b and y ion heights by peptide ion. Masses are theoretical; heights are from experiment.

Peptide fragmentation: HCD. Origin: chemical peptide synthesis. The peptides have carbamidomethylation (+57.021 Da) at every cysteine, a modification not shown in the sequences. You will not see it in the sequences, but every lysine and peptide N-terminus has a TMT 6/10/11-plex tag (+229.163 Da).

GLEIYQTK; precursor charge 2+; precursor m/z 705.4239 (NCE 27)
287.192 26 b1
376.276 60 y1
400.276 49 b2
477.323 51 y2
529.318 100 b3
605.382 47 y3
642.402 74 b4
768.445 83 y4
805.466 31 b5
881.529 38 y5
933.524 27 b6
1010.572 21 y6
1123.656 7 y7

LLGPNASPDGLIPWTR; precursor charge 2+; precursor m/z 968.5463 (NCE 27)
175.119 13 y1
276.167 3 y2
343.254 51 b1
456.338 62 b2
462.246 2 y3
513.360 36 b3
559.299 60 y4
672.383 6 y5
712.370 3 y13++
724.456 6 b5
740.881 2 y14++
795.493 13 b6
797.423 8 y15++
842.488 100 y7
882.525 22 b7
1054.568 18 y9
1094.604 65 b9
1141.600 10 y10
1151.626 1 b10
1212.637 4 y11
1264.710 6 b11
1377.794 30 b12
1423.733 14 y13
1480.754 25 y14
1593.838 15 y15

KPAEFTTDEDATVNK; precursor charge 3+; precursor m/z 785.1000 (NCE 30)
294.218 17 b1++
295.197 1 y3++
342.744 1 b2++
376.276 33 y1
378.263 5 b3++
442.784 26 b4++
490.319 72 y2
516.318 19 b5++
566.842 27 b6++
587.428 38 b1
589.387 43 y3
617.366 19 b7++
674.879 72 b8++
690.435 49 y4
739.401 36 b9++
761.472 36 y5
796.914 100 b10++
832.433 53 b11++
876.499 28 y6
882.956 41 b12++
883.936 10 y14++
884.561 5 b4
932.491 13 b13++
989.512 8 b14++
1005.541 22 y7
1031.629 4 b5
1120.568 14 y8
1132.677 4 b6
1221.616 14 y9
1233.724 2 b7
1322.664 7 y10
1348.751 5 b8
1469.732 5 y11
1477.794 3 b9
1592.821 4 b10
1663.858 3 b11
1764.906 2 b12
1766.865 5 y14